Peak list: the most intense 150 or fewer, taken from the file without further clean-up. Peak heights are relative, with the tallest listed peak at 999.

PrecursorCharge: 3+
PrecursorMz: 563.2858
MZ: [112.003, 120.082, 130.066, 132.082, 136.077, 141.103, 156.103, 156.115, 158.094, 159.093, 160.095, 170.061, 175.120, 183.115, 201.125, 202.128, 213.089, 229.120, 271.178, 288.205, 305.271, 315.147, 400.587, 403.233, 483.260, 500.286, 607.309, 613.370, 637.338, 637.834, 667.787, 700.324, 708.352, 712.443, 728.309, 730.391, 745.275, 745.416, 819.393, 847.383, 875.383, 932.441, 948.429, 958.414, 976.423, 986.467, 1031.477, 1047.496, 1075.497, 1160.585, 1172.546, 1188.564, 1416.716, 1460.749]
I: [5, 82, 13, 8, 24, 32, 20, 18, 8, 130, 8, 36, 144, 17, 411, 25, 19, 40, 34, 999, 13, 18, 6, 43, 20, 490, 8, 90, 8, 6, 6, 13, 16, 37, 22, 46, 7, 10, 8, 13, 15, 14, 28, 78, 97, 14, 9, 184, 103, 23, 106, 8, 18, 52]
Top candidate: DIWQYFTVLPDIR with a sodium ion in place of a proton (+21.982 Da); the site is not settled - 0.90
Protein: GMP synthase [glutamine-hydrolyzing] (guaA, P29727)
Neutral mass: 1686.836 Da
Ions assigned:
175.120,y_1
288.205,y_2
403.233,y_3
500.286,y_4
613.370,y_5
712.443,y_6
728.309,b_5
875.383,b_6
976.423,b_7
1075.497,b_8
1188.564,b_9
158.094,y_1-NH3
271.178,y_2-NH3
483.260,y_4-NH3
958.414,b_7-H2O
847.383,a_6
948.429,a_7
1047.496,a_8
1160.585,a_9
183.115,int. TV-H2O
201.125,int. TV
213.089,int. PD
229.120,int. DI
315.147,int. WQ
120.082,imm F
136.077,imm Y
159.093,imm W
160.095,imm W 13C
202.128,int. TV 13C

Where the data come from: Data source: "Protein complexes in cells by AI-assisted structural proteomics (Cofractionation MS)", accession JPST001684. Sample origin: Bacillus subtilis subsp. subtilis str. 168. The sample: strain: 168. Digestion was done with trypsin. MS instrument: Q Exactive.